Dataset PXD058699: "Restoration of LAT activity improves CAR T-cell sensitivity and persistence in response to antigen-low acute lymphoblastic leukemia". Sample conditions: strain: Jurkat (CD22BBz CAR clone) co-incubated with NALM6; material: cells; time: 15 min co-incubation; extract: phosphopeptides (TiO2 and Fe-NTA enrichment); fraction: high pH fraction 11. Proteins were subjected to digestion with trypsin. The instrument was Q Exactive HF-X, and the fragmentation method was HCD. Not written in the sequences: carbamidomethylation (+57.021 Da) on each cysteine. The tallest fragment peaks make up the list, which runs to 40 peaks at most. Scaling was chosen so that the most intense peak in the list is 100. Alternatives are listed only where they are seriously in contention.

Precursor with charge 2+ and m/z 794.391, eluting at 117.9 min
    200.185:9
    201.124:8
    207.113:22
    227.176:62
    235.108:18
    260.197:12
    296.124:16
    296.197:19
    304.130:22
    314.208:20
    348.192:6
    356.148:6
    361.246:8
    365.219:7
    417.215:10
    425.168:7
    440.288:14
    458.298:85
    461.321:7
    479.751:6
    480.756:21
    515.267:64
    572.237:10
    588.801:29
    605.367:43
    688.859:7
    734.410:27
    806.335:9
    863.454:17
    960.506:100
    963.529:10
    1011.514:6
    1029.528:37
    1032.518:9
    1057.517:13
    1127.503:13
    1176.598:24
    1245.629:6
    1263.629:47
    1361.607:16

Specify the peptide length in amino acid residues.
A total of 13 residues.

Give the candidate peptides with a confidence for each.
LLSFS[Phospho]PEEFPTLK
How sure: 0.99

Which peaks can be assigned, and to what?
int(LS)	201.124
int(SF-28)	207.113
b2	227.176
int(SF)	235.108
y2	260.197
b3-18	296.197
b3	314.208
int(LSF)	348.192
int(PEE)	356.148
y3	361.246
y4-18	440.288
y4	458.298
y8(2+)	480.756
y9-98(2+)	515.267
y10-98(2+)	588.801
y5	605.367
y12-98(2+)	688.859
y6	734.410
y7	863.454
y8	960.506
y9-98	1029.528
y9	1127.503
y10-98	1176.598
y11-98	1263.629
y11	1361.607

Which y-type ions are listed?
y2, y3, y4, y5, y6, y7, y8, y9 and y11.